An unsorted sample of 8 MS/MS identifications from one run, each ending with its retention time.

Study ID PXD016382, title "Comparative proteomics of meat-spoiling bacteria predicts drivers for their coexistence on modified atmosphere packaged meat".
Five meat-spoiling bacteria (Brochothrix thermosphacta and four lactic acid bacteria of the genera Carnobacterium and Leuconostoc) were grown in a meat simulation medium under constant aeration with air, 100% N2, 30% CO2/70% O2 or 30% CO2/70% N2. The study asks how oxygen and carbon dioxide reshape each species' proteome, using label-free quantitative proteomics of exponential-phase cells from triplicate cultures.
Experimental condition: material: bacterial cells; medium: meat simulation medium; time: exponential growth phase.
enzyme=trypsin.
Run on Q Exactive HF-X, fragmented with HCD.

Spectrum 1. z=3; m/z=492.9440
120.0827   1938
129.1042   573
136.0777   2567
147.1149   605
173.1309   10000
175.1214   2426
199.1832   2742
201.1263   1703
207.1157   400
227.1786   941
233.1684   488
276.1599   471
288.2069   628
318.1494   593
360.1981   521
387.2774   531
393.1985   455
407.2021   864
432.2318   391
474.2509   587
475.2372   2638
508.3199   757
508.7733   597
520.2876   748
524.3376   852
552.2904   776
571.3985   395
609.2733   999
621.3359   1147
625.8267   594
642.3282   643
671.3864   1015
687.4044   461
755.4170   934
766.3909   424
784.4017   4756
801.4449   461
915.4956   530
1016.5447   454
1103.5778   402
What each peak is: 175.12 is y1, 288.21 is y2, 387.28 is y3, 524.34 is y4, 687.40 is y5, 801.44 is y6, 915.50 is y7, 1016.54 is y8, 508.77 is y8²⁺, 1103.58 is y9, 552.29 is y9²⁺, 625.83 is y10²⁺, 227.18 is b2, 199.18 is a2, 120.08 is F immonium, 136.08 is Y immonium
Best match: ILFSTNNYHVLR
Probability: 99%
Apparently also in the isolation window: GADRIELITDSMR (3+), giving 393.20 is y3, 609.27 is y5, 642.33 is b6, 755.42 is b7
Eluted at 46.7 min

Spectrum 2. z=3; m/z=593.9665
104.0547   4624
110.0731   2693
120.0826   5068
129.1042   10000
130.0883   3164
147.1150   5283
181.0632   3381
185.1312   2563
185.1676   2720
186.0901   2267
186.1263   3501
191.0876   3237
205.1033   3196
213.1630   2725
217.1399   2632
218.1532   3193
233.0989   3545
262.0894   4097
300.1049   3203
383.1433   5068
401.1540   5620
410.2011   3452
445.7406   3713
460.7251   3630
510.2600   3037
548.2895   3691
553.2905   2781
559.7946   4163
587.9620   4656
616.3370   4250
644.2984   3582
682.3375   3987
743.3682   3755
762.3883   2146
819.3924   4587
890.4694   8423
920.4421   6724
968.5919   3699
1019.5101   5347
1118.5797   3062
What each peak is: 147.12 is y1, 218.15 is y2, 553.29 is y5, 682.34 is y6, 819.39 is y7, 410.20 is y7²⁺, 920.44 is y8, 460.73 is y8²⁺, 1019.51 is y9, 510.26 is y9²⁺, 1118.58 is y10, 559.79 is y10²⁺, 616.34 is y11²⁺, 186.09 is b2, 129.10 is y1-H2O, 130.09 is y1-NH3, 300.10 is b3-NH3, 401.15 is b4-NH3, 644.30 is b6-H2O, 743.37 is b7-H2O, 587.96 is precursor-H2O³⁺, 185.17 is IV-CO internal, 205.10 is MT-CO internal, 213.16 is IV internal, 233.10 is MT internal, 104.05 is M immonium, 110.07 is H immonium, 120.08 is F immonium
Best match: QGMTMIVVTHEMGFAK
Probability: 99%
Eluted at 52.5 min

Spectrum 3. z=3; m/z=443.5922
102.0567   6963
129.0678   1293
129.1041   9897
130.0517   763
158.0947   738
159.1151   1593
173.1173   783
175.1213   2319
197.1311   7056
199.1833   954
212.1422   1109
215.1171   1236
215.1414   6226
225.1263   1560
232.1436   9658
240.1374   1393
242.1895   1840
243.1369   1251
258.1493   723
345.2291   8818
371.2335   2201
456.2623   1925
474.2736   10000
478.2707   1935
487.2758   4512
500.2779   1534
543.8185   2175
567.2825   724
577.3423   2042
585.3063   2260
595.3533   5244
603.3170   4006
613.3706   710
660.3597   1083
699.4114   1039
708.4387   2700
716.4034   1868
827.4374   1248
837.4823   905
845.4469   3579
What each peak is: 175.12 is y1, 232.14 is y2, 345.23 is y3, 173.12 is y3²⁺, 474.27 is y4, 603.32 is y5, 716.40 is y6, 845.45 is y7, 487.28 is y8²⁺, 543.82 is y9²⁺, 243.14 is b2, 158.09 is y1-NH3, 215.12 is y2-NH3, 456.26 is y4-H2O, 585.31 is y5-H2O, 827.44 is y7-H2O, 478.27 is y8-H2O²⁺, 225.13 is b2-H2O, 595.35 is b5-H2O, 708.44 is b6-H2O, 837.48 is b7-H2O, 102.06 is a1, 215.14 is a2, 240.14 is KE-H2O internal, 242.19 is IK internal, 258.15 is KE internal, 371.23 is IKE internal, 500.28 is KELE internal
Best match: EIIKELEEIGR
Probability: 99%
Eluted at 50.0 min

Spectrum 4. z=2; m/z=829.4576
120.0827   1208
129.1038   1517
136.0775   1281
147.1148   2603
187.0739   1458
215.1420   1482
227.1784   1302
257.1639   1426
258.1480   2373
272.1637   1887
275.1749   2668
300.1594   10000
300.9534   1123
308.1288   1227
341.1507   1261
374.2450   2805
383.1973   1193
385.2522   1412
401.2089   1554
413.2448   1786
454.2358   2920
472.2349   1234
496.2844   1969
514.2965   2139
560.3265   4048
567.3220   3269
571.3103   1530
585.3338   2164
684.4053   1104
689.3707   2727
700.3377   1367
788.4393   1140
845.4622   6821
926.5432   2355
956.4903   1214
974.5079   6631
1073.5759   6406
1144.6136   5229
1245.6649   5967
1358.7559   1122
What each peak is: 147.11 is y1, 275.17 is y2, 374.25 is y3, 560.33 is y4, 689.37 is y5, 788.44 is y6, 845.46 is y7, 974.51 is y8, 1073.58 is y9, 1144.61 is y10, 1245.66 is y11, 1358.76 is y12, 187.07 is b2, 300.16 is b3, 413.24 is b4, 514.30 is b5, 585.33 is b6, 684.41 is b7, 129.10 is y1-H2O, 257.16 is y2-H2O, 258.15 is y2-NH3, 956.49 is y8-H2O, 496.28 is b5-H2O, 567.32 is b6-H2O, 272.16 is a3, 385.25 is a4, 215.14 is LT internal, 227.18 is IL internal, 401.21 is TAVE internal
Best match: ADILTAVEGVEWVQK
Probability: 99%
Eluted at 59.6 min

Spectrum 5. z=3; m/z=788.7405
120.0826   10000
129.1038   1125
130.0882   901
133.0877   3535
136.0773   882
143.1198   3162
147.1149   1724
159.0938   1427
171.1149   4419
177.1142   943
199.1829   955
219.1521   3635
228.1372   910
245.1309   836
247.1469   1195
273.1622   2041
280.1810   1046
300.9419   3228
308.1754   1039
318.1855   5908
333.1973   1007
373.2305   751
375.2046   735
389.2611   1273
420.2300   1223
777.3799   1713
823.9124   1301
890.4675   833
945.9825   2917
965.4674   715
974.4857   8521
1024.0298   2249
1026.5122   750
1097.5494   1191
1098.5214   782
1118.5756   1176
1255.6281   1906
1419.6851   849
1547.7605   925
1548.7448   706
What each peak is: 147.11 is y1, 333.20 is y2, 420.23 is y3, 777.38 is y6, 890.47 is y7, 1118.58 is y9, 1255.63 is y10, 1547.76 is y12, 823.91 is y13²⁺, 945.98 is y15²⁺, 974.49 is y16²⁺, 1024.03 is y17²⁺, 1097.55 is y18²⁺, 171.11 is b2, 318.19 is b3, 129.10 is y1-H2O, 130.09 is y1-NH3, 143.12 is a2, 219.15 is FV-CO internal, 245.13 is PF internal, 247.15 is FV internal, 375.20 is AFVG internal, 120.08 is F immonium, 136.08 is Y immonium, 159.09 is W immonium
Best match: VAFVGPFVEYHDLLGNWSWK
Probability: 99%
Eluted at 64.7 min

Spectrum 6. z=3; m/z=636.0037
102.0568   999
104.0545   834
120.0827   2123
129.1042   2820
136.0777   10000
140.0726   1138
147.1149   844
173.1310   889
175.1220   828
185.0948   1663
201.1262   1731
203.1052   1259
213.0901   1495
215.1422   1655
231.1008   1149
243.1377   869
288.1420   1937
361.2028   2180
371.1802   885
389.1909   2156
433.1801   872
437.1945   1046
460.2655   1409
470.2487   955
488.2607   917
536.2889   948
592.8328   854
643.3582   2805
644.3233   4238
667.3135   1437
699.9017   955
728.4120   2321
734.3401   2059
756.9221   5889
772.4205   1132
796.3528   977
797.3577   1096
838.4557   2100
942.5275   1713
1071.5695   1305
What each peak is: 175.12 is y1, 361.20 is y2, 644.32 is y5, 772.42 is y6, 942.53 is y8, 1071.57 is y9, 536.29 is y9²⁺, 592.83 is y10²⁺, 643.36 is y11²⁺, 699.90 is y12²⁺, 728.41 is y13²⁺, 756.92 is y14²⁺, 838.46 is y15²⁺, 231.10 is b2, 213.09 is b2-H2O, 433.18 is b4-H2O, 102.06 is a1, 203.11 is a2, 215.14 is LT internal, 243.14 is LE internal, 136.08 is Y immonium
Best match: ETYGGLTLEGLKPGEWR
Probability: 99%
Eluted at 52.9 min

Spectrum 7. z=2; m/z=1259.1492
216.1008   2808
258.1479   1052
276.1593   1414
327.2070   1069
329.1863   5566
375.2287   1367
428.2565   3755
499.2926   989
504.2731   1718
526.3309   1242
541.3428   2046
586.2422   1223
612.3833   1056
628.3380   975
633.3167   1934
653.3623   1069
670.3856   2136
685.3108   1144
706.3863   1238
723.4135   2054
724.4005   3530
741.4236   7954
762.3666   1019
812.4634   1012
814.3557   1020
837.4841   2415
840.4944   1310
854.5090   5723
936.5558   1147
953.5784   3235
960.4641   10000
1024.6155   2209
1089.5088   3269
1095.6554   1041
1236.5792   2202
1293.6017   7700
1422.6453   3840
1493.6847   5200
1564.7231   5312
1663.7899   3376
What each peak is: 276.16 is y2, 375.23 is y3, 504.27 is y4, 633.32 is y5, 762.37 is y6, 960.46 is y8, 1089.51 is y9, 1236.58 is y10, 1293.60 is y11, 1422.65 is y12, 1493.68 is y13, 1564.72 is y14, 1663.79 is y15, 216.10 is b2, 329.19 is b3, 428.26 is b4, 541.34 is b5, 670.39 is b6, 741.42 is b7, 854.51 is b8, 953.58 is b9, 1024.62 is b10, 1095.66 is b11, 258.15 is y2-H2O, 653.36 is b6-NH3, 723.41 is b7-H2O, 724.40 is b7-NH3, 837.48 is b8-NH3, 936.56 is b9-NH3, 327.21 is NLV internal, 586.24 is PTEEE internal, 685.31 is PTEEEV internal
Best match: TNLVLEAIVAAEGFEPTEEEVEK
Probability: 99%
Eluted at 69.2 min

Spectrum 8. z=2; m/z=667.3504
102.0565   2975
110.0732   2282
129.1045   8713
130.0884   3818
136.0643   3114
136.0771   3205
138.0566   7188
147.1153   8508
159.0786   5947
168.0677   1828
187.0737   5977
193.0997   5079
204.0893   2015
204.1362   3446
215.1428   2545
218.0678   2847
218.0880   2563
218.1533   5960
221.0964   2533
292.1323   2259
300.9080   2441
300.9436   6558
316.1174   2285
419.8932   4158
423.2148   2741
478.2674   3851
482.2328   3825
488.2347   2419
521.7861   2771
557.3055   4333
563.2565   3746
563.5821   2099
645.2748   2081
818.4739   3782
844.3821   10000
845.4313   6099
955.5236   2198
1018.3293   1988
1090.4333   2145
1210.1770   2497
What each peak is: 147.12 is y1, 218.15 is y2, 818.47 is y7, 955.52 is y8, 478.27 is y8²⁺, 521.79 is y9²⁺, 557.31 is y10²⁺, 221.10 is b2, 292.13 is b3, 645.27 is b6, 129.10 is y1-H2O, 130.09 is y1-NH3, 193.10 is a2, 102.06 is E immonium, 110.07 is H immonium, 136.08 is Y immonium
Best match: GYASHEKETLAK
Probability: 99%
Eluted at 22.9 min